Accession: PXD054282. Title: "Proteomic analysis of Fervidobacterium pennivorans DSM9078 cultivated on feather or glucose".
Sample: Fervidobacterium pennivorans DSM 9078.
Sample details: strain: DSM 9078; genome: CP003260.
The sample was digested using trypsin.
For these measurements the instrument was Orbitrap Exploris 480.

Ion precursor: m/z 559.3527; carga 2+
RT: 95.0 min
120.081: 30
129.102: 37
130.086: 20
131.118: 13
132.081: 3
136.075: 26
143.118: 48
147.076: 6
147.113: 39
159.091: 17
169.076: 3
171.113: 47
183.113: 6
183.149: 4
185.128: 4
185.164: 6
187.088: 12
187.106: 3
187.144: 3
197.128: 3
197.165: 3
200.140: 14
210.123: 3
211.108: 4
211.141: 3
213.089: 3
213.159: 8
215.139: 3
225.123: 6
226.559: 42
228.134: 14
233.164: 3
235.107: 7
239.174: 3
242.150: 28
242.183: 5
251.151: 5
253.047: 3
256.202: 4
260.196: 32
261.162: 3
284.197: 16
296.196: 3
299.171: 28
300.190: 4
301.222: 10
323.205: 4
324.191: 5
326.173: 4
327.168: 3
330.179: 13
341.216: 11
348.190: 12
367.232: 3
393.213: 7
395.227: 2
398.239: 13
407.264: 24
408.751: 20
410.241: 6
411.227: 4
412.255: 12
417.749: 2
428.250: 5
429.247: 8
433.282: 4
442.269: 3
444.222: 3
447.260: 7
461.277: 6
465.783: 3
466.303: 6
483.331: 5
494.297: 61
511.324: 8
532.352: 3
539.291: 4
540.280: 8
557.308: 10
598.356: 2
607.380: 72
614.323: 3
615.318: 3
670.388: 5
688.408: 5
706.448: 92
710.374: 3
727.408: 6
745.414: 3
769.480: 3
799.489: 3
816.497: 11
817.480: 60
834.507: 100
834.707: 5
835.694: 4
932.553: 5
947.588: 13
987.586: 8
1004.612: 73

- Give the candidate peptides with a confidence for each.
  LGIQVLSFLK 0.99

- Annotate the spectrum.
  120.081: immonium F, 129.102: y1-H2O, 130.086: y1-NH3, 143.118: a2, 147.113: y1, 171.113: b2, 185.164: internal VL-CO, 200.140: internal QV-CO, 213.159: internal VL, 228.134: internal QV, 233.164: internal FL-CO, 235.107: internal SF, 242.150: internal IQ, 256.202: a3, 260.196: y2, 261.162: internal FL, 284.197: b3, 299.171: internal GIQ, 300.190: internal VLS, 330.179: internal LSF-H2O, 341.216: internal IQV, 348.190: internal LSF, 395.227: b4-NH3, 398.239: internal GIQV, 407.264: y3, 408.751: y7-H2O^2, 412.255: b4, 428.250: internal QVLS, 447.260: internal VLSF, 461.277: internal LSFL, 465.783: y8-NH3^2, 483.331: a5, 494.297: y4, 511.324: b5, 607.380: y5, 706.448: y6, 816.497: y7-H2O, 817.480: y7-NH3, 834.507: y7, 947.588: y8, 987.586: y9-NH3, 1004.612: y9